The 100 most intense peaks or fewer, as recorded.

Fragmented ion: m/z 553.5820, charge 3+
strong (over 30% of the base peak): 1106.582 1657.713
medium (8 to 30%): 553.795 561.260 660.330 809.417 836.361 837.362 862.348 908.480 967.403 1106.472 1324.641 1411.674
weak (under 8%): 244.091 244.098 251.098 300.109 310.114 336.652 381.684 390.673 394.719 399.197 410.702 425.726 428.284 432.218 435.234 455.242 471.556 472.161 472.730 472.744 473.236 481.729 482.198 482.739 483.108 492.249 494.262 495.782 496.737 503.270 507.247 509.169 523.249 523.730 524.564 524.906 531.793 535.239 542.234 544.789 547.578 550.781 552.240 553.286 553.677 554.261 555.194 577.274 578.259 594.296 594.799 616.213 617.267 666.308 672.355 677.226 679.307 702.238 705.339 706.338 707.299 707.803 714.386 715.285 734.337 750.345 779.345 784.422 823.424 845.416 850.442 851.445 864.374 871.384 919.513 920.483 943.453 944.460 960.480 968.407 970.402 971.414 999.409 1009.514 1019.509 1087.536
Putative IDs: {"SC[Carbamidomethyl]SHSGVFHVEGEAR": "99%"}
Calculated mass: 1657.7267 Da | Mass error: -1.5 ppm | Bond coverage: 11 of 14 | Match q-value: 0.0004
Fragment ions: 399.197 [y7(2+)], 432.218 [y4], 472.161 [b4], 472.730 [y8(2+)], 547.578 [p-H2O(3+)], 550.781 [y10(2+)], 561.260 [y5], 594.296 [y11(2+)], 594.799 [y11(2+) 13C], 616.213 [b6], 660.330 [y6], 706.338 [y13(2+)], 707.299 [b13(2+)], 707.803 [b13(2+) 13C], 715.285 [b7], 862.348 [b8], 971.414 [a9], 999.409 [b9], 1324.641 [y12], 1411.674 [y13]

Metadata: The sample: organism: Oncorhynchus mykiss. Cleaved with trypsin. MS used: timsTOF Pro.